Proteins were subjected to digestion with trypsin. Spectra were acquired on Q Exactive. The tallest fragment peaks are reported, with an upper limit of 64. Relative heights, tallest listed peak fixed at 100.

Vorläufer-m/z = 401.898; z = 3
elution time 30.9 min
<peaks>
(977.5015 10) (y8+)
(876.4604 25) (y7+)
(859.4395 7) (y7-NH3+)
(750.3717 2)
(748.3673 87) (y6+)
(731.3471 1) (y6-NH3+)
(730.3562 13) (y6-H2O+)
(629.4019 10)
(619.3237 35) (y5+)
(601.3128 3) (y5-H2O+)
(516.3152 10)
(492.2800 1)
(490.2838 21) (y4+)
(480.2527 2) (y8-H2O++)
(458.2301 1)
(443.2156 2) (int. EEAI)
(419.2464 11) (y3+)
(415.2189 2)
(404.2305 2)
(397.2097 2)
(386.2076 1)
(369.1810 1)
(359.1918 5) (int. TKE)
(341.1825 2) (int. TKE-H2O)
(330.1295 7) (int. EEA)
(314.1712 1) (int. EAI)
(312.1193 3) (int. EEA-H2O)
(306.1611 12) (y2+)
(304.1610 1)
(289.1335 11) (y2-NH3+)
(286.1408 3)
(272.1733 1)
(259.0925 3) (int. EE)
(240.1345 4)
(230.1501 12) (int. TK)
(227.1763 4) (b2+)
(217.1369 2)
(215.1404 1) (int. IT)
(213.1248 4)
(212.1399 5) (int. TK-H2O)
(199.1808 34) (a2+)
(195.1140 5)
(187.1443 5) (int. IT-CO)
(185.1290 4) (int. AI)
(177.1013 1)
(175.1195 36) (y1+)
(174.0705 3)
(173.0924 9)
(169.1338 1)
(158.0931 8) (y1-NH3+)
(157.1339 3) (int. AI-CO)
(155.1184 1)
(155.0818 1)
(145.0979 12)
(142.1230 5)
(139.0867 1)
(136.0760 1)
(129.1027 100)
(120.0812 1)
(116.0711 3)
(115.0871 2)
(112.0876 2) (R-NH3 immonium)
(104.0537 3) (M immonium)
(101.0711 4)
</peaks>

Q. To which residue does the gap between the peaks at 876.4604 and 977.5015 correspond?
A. Taking the difference yields 101.0411, in agreement with threonine (T), residue mass 101.0477.

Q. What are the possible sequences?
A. LITKEEAIMR [99%]